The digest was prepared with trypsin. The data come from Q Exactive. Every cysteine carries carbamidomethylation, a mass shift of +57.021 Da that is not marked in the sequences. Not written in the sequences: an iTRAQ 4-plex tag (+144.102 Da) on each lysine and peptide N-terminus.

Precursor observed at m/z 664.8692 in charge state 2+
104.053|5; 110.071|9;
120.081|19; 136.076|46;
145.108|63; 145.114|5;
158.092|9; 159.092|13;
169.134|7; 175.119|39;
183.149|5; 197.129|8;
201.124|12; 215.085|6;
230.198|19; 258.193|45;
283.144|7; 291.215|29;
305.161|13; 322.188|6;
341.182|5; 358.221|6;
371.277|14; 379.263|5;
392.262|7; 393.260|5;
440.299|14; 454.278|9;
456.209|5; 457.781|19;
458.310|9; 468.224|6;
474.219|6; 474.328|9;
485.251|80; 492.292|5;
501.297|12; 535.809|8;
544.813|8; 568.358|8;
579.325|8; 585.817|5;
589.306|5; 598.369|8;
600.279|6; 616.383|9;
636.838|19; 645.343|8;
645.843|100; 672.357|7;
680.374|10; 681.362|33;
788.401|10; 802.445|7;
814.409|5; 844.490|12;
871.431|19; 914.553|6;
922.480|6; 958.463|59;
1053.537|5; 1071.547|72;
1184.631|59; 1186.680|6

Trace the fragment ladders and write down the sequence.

Precursor neutral mass is 1327.724 Da (m/z 664.8692, charge state 2+).

Starting from water plus a proton (19.018), the y series reads from the C-terminus:
y1 175.119: +156.101 = R
y2 322.188: +147.069 = F
y3 485.251: +163.063 = Y
y4 600.279: +115.028 = D
y6 814.409: +214.130 = a gap (could be L/I + T, in either order)
y7 871.431: +57.022 = G
y8 958.463: +87.032 = S
y9 1071.547: +113.084 = L/I
Taking the last y ion from MH+ leaves 257.18 = L/I with the terminal +144.10

b series read N-terminus first; origin at a proton (1.007):
b1 258.193: +257.186 = L/I with the terminal +144.10
b2 371.277: +113.084 = L/I
b3 458.310: +87.033 = S
b5 616.383: +158.073 = a gap (could be A + S, or G + T, in either order)
b7 844.490: +228.107 = a gap (could be D + L/I, or E + V, or M + P, in either order)
What is left from the last b ion to MH+ less water: 466.23 = a gap of unknown composition

Between the cleavages of b 616.383 and y 814.409, by the precursor mass: 101.05 = T
Between the cleavages of b 616.383 and y 600.279, by the precursor mass: 113.08 = L/I

Peptide matched to the spectrum: IISGTIDYFR, computed mass 1327.726 Da. Note that the steps do not separate L from I.

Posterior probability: 0.99
Fragment assignments:
120.081,F immonium
136.076,Y immonium
145.108,intact tag
158.092,y1-NH3
175.119,y1
201.124,int IS
230.198,a1
258.193,b1
305.161,y2-NH3
322.188,y2
371.277,b2
440.299,b3-H2O
458.310,b3
468.224,y3-NH3
485.251,y3
598.369,b5-H2O
600.279,y4
616.383,b5
814.409,y6
844.490,b7
871.431,y7
958.463,y8
1053.537,y9-H2O
1071.547,y9